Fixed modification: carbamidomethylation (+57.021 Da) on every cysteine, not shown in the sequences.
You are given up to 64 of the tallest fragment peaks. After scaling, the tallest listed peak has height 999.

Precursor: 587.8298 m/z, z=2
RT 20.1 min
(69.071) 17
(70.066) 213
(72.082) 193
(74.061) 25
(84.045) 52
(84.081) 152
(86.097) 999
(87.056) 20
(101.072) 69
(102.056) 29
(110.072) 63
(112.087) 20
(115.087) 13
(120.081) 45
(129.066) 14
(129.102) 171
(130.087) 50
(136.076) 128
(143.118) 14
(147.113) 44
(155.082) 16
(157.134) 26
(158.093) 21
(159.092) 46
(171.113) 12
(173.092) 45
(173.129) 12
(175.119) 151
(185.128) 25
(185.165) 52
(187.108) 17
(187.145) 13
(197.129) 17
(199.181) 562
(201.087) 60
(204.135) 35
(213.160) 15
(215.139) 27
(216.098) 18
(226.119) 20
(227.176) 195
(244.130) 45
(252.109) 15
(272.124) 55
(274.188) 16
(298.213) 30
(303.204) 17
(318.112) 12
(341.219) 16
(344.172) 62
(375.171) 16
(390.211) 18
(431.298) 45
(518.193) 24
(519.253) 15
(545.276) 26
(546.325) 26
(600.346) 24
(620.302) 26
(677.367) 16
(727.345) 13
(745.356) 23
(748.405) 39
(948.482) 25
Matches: {"LIAEAMDKVGK": 0.99}
Monoisotopic mass: 1173.6427 Da
Precursor error: +2.0 ppm
Matched intensity: 69%
Measured neutral mass: 1173.645 Da
Peak assignments:
72.082: immonium V
84.045: immonium E-H2O
84.081: immonium K-NH3
86.097: immonium L/I
102.056: immonium E
129.102: y1-H2O
130.087: y1-NH3
147.113: y1
157.134: internal-IA-CO
173.092: internal-AE-CO
185.128: internal-IA
187.108: y2-NH3
199.181: a2
201.087: internal-AE
204.135: y2
227.176: b2
244.130: internal-DK
272.124: internal-AEA
298.213: b3
303.204: y3
318.112: internal-AMD
375.171: internal-MDK
431.298: y4
546.325: y5
677.367: y6
748.405: y7
948.482: y9

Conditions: The protease here was trypsin. Run on Q Exactive HF.